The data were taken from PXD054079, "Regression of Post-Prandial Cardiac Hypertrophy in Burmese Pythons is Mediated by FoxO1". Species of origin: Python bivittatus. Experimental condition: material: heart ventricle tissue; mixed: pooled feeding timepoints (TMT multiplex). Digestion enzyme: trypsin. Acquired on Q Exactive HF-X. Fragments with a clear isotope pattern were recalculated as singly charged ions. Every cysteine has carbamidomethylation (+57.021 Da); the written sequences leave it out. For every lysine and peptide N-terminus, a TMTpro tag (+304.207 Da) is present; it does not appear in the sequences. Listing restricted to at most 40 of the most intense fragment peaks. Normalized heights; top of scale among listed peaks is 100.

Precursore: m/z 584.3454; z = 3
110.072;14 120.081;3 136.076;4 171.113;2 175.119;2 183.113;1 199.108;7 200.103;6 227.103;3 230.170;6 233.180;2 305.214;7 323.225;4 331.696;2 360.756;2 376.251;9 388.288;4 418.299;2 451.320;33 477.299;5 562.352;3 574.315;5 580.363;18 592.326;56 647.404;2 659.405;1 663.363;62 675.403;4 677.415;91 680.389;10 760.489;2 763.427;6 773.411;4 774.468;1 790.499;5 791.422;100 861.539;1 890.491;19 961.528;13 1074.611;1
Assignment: ATDAQVALPEK (99%)
PTMs: only the fixed ones
Chemical formula: C65[13C]14H133N15[15N]4O24
Explained intensity: 88%
Cleavages seen: 10 of 10
Protein's organism: Python bivittatus
Neutral mass: 1750.014 Da
Identified fragments:
- y1+, 451.32
- y2+, 580.36
- y3+, 677.42
- y4+, 790.50
- y5+, 861.54
- b1+, 376.25
- b2+, 477.30
- b3+, 592.33
- b4+, 663.36
- b5+, 791.42
- b6+, 890.49
- b7+, 961.53
- b8+, 1074.61
- y2-H2O+, 562.35
- y3-H2O+, 659.41
- b3-H2O+, 574.32
- b5-H2O+, 773.41
- a5+, 763.43
- int. VA, 171.11
- int. PE-CO, 199.11
- int. AQ, 200.10
- int. PE, 227.10
- cleaved tag, 305.21